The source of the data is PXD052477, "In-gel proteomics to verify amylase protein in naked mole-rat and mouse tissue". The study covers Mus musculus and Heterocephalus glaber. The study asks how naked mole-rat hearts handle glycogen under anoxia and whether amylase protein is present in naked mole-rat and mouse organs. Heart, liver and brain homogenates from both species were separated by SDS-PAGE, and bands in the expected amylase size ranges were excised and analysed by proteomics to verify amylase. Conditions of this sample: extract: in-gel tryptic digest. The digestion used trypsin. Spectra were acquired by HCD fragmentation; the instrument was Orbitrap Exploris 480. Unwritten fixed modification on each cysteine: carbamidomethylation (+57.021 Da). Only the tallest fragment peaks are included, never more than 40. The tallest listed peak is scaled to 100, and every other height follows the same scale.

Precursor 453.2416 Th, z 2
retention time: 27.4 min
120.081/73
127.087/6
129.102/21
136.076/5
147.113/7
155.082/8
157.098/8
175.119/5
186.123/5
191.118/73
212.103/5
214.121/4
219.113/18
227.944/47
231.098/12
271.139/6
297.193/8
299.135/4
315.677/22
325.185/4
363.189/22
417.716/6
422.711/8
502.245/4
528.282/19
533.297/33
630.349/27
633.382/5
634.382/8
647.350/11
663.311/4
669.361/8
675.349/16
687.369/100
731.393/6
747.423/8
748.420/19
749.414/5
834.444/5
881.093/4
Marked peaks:
120.081 → immonium F
127.087 → int GP-CO
129.102 → y1-H2O
147.113 → y1
155.082 → int GP
191.118 → a2
212.103 → int GPG
219.113 → b2
315.677 → y6(2+)
325.185 → int GPGL
363.189 → y3
533.297 → y5
630.349 → y6
669.361 → y7-H2O
687.369 → y7
834.444 → y8
Peptide call: AFGPGLSEK - secure
Calculated mass: 904.4654 Da; Precursor mass error: +3.5 ppm; Bonds covered: 6 of 8; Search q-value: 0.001; Source protein: Heat shock 70 kDa protein 13 (Hspa13, G5B4Q2); Location: 344-352; Protein's organism: Heterocephalus glaber; Measured neutral mass: 904.469 Da; Order not shown by the fragments: G5-L6, S7-E8